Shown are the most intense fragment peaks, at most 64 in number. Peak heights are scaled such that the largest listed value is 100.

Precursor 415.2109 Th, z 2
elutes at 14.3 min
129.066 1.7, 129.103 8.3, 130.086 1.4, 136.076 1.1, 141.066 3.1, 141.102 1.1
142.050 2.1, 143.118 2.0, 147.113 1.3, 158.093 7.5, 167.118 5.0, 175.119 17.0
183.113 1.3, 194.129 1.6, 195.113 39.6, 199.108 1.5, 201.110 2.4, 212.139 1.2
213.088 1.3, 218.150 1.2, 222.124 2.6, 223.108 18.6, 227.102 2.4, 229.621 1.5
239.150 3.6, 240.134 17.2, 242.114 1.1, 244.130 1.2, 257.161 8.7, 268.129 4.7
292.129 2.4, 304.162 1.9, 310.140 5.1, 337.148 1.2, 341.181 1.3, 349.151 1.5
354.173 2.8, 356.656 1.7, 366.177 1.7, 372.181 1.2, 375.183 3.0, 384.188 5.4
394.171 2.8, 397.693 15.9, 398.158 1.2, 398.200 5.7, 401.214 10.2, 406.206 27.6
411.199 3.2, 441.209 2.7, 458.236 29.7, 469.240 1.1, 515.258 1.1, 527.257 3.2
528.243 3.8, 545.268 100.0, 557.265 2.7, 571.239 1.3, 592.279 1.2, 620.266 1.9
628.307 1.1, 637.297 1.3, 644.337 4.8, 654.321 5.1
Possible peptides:
#1 (cam)-QVSGPER	0.90
Molecular formula: C33H56N12O13
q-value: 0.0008
Observed mass: 828.407 Da
Residues the ladder does not order: none
Identified fragments: a1 at 158.093, y1 at 175.119, int. PE-CO at 199.108, int. PE at 227.102, y4++ at 229.621, int. SGP at 242.114, int. VSG at 244.130, a2 at 257.161, b2-NH3 at 268.129, y2 at 304.162, int. VSGP at 341.181, y3-NH3 at 384.188, y3 at 401.214, precursor-H2O++ at 406.206, b4-H2O at 411.199, y4-NH3 at 441.209, y4 at 458.236, y5-H2O at 527.257, y5-NH3 at 528.243, y5 at 545.268, b6-H2O at 637.297, y6 at 644.337

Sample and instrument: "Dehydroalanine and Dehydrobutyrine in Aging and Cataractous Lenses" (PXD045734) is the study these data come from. The sample was sourced from Homo sapiens. Sample conditions: material: lens fiber cells; extract: urea-insoluble fraction. Cleavage enzyme: trypsin. The fragmentation method was HCD, and the measurements were made on Q Exactive.